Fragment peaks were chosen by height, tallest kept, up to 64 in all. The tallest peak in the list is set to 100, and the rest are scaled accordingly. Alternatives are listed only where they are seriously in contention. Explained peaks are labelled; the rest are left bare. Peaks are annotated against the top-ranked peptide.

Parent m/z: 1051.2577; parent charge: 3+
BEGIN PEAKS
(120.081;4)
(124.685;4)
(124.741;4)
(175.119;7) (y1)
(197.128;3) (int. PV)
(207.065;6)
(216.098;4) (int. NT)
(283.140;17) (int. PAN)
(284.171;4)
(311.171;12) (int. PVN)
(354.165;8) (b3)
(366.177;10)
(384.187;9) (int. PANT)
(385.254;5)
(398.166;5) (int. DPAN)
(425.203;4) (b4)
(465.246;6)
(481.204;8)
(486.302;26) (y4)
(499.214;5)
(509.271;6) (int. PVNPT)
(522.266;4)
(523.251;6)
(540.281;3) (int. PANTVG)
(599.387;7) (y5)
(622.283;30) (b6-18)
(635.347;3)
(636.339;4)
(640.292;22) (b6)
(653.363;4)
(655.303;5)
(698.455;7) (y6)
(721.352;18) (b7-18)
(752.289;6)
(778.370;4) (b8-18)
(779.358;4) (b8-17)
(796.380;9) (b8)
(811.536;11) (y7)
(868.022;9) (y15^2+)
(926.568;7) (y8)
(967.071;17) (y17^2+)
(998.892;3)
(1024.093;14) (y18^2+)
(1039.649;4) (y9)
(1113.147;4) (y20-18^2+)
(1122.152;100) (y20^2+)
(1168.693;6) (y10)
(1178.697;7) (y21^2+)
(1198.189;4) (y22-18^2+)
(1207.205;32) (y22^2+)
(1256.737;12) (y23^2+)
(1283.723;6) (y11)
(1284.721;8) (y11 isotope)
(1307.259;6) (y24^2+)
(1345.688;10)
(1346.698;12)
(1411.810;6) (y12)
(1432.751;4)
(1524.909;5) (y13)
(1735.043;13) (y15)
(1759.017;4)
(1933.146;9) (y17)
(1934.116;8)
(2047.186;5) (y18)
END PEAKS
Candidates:
1. [Acetyl]-VDPANTVGLPVNPTPLLKDELDIVIPTIR | 50%
2. [Acetyl]-VDPANTVGIPVNPTPLLKDELDIVIPTIR | 50%
I/L variants: identical fragment masses.
Precursor neutral mass: 3150.751 Da

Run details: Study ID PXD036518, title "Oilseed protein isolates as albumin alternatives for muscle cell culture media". The sample: organism: Brassica napus; material: rapeseed protein isolate; extract: alkaline extraction, acid precipitation, soluble at pH 7.2, ultrafiltration 3 kDa. The proteins were cleaved with trypsin. The fragmentation method was HCD, and the measurements were made on Orbitrap Exploris 480.